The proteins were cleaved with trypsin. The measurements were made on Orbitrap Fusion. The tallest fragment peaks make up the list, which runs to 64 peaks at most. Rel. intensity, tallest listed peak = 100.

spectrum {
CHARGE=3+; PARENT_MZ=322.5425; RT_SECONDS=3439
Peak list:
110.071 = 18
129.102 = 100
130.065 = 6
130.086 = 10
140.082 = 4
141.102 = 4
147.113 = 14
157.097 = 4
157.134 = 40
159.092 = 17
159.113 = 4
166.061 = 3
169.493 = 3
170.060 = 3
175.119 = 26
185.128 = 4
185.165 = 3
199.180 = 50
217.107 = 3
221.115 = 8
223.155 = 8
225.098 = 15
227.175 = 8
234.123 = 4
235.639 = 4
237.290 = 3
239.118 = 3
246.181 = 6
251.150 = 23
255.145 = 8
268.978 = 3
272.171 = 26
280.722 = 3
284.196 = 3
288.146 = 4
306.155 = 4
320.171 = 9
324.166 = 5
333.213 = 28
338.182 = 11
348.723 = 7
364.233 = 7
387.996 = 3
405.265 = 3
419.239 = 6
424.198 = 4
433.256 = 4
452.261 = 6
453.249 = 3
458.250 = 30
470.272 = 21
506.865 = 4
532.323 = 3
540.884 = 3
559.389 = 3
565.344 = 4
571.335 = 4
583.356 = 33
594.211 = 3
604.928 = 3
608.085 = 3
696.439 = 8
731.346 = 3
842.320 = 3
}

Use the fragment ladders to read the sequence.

For precursor m/z 322.5425 and charge 3+: neutral mass 964.606 Da.

We read the y series from the C-terminus, starting from water plus a proton (19.018):
y1 147.113: +128.095 = K
y2 246.181: +99.068 = V
y3 333.213: +87.032 = S
y4 470.272: +137.059 = H
y5 583.356: +113.084 = L/I
y6 696.439: +113.083 = L/I
MH+ - last y ion: 269.17 = a mass that would fit L/I + R

Sequence with mass gaps: [269.17]LLHSVK. I and L are not distinguished.

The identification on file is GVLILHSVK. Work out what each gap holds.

269.17 Da is GVL, whose residues add up to 269.174.
The peptide's calculated mass is 964.607 Da.

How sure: 0.99
Annotation: H immonium = 110.071, a2 = 129.102, y1-NH3 = 130.086, y1 = 147.113, b2 = 157.097, y4++ = 235.639, y2 = 246.181, int HSV-H2O = 306.155, int LHS-H2O = 320.171, int HSV = 324.166, y3 = 333.213, int LHS = 338.182, y6++ = 348.723, int ILH = 364.233, y7++ = 405.265, y4-H2O = 452.261, y4-NH3 = 453.249, y4 = 470.272, y5-H2O = 565.344, y5 = 583.356, y6 = 696.439